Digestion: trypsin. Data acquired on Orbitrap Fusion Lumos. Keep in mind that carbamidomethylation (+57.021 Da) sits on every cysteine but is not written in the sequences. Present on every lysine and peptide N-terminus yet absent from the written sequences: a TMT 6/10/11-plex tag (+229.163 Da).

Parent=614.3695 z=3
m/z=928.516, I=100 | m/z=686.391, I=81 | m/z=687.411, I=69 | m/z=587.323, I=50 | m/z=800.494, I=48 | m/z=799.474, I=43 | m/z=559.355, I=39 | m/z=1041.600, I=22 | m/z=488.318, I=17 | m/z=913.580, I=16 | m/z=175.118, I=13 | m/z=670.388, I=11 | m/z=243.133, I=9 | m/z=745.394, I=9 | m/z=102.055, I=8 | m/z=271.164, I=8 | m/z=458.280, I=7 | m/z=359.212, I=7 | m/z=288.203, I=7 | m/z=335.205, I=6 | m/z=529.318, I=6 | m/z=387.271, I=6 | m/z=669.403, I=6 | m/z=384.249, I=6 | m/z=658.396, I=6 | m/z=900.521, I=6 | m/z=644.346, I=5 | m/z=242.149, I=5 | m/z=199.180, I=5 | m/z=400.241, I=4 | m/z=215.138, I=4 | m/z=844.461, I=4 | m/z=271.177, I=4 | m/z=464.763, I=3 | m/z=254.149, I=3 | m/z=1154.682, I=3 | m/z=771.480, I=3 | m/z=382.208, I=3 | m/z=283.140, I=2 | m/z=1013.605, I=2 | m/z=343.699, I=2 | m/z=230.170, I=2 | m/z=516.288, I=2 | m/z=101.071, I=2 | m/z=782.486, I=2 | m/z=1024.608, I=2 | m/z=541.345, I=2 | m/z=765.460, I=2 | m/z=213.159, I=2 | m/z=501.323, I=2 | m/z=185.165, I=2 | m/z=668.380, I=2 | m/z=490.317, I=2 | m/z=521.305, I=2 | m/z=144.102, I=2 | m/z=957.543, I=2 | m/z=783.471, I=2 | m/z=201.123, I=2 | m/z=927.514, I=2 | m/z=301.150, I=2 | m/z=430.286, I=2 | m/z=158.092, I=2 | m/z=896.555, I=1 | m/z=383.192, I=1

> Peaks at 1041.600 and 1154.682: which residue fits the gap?
Delta = 113.082; match: leucine or isoleucine (L/I) (residue mass 113.084).

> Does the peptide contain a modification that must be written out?
None.

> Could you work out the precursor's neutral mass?
1840.087 Da = 3 × (m/z − 1.00728).

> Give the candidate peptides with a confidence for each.
EVEVLEIIQATVIR, firm

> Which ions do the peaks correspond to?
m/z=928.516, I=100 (b6) | m/z=686.391, I=81 (b4) | m/z=687.411, I=69 (y6) | m/z=587.323, I=50 (b3) | m/z=800.494, I=48 (y7) | m/z=799.474, I=43 (b5) | m/z=559.355, I=39 (y5) | m/z=1041.600, I=22 (b7) | m/z=488.318, I=17 (y4) | m/z=913.580, I=16 (y8) | m/z=175.118, I=13 (y1) | m/z=670.388, I=11 (y6-NH3) | m/z=243.133, I=9 (internal LE) | m/z=745.394, I=9 (n/a) | m/z=102.055, I=8 (immonium E) | m/z=271.164, I=8 (n/a) | m/z=458.280, I=7 (b2) | m/z=359.212, I=7 (b1) | m/z=288.203, I=7 (y2) | m/z=335.205, I=6 (y6-H2O²⁺) | m/z=529.318, I=6 (n/a) | m/z=387.271, I=6 (y3) | m/z=669.403, I=6 (y6-H2O) | m/z=384.249, I=6 (n/a) | m/z=658.396, I=6 (a4) | m/z=900.521, I=6 (a6) | m/z=644.346, I=5 (n/a) | m/z=242.149, I=5 (internal IQ) | m/z=199.180, I=5 (n/a) | m/z=400.241, I=4 (n/a) | m/z=215.138, I=4 (internal LE-CO) | m/z=844.461, I=4 (n/a) | m/z=271.177, I=4 (y2-NH3) | m/z=464.763, I=3 (n/a) | m/z=254.149, I=3 (n/a) | m/z=1154.682, I=3 (b8) | m/z=771.480, I=3 (a5) | m/z=382.208, I=3 (n/a) | m/z=283.140, I=2 (internal QAT-H2O) | m/z=1013.605, I=2 (a7) | m/z=343.699, I=2 (n/a) | m/z=230.170, I=2 (whole tag) | m/z=516.288, I=2 (n/a) | m/z=101.071, I=2 (immonium Q) | m/z=782.486, I=2 (y7-H2O) | m/z=1024.608, I=2 (y9-H2O) | m/z=541.345, I=2 (y5-H2O) | m/z=765.460, I=2 (n/a) | m/z=213.159, I=2 (internal VL) | m/z=501.323, I=2 (n/a) | m/z=185.165, I=2 (internal VL-CO) | m/z=668.380, I=2 (b4-H2O) | m/z=490.317, I=2 (n/a) | m/z=521.305, I=2 (n/a) | m/z=144.102, I=2 (n/a) | m/z=957.543, I=2 (n/a) | m/z=783.471, I=2 (y7-NH3) | m/z=201.123, I=2 (internal TV) | m/z=927.514, I=2 (n/a) | m/z=301.150, I=2 (internal QAT) | m/z=430.286, I=2 (a2) | m/z=158.092, I=2 (y1-NH3) | m/z=896.555, I=1 (y8-NH3) | m/z=383.192, I=1 (n/a)

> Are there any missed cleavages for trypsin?
Missed cleavages: none.

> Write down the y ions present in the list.
y1, y2, y3, y4, y5, y6, y7 and y8.